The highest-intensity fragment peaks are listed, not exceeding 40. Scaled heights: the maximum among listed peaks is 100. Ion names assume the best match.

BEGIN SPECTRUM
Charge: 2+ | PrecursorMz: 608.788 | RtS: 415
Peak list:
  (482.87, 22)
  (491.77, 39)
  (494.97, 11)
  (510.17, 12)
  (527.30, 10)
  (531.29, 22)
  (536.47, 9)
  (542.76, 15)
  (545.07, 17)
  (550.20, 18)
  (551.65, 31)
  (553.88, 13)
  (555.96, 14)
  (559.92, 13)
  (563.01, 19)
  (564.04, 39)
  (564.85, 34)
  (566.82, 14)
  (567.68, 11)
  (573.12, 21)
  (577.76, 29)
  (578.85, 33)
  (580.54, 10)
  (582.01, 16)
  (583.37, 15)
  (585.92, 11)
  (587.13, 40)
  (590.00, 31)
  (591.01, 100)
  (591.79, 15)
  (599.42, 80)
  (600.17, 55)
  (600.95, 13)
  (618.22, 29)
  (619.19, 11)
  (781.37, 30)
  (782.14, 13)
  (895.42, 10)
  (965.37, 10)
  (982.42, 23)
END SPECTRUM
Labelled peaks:
y5+	531.29
y6+ +S	618.22
y7+ +Y	781.37
y8+ +N	895.42
y9+ +S	982.42
y9++	491.77
y10++ +A	527.30
y6+ isotope	619.19
Shortlist:
1. YASNYSGGNKR (99%)
Molecular formula: C51H77N17O18
Monoisotopic mass: 1215.5632 Da
Intensity explained: 18%
Bond coverage: 6 of 10
From protein: Phospholipid-transporting ATPase ABCA1 (Abca1, P41233)
Location: 2041-2051
Neutral mass: 1215.561 Da

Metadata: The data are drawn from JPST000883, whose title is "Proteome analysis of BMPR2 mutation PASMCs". Organism(s): Mus musculus. Sample details: material: pulmonary artery smooth muscle cells; genotype: BMPR2 mutant, PERK conditional knockout; treatment: hypoxia. Proteolysis was carried out with trypsin. The experiment used Orbitrap Fusion ETD as its mass spectrometer. Expect fragment mass errors of up to 0.5 m/z.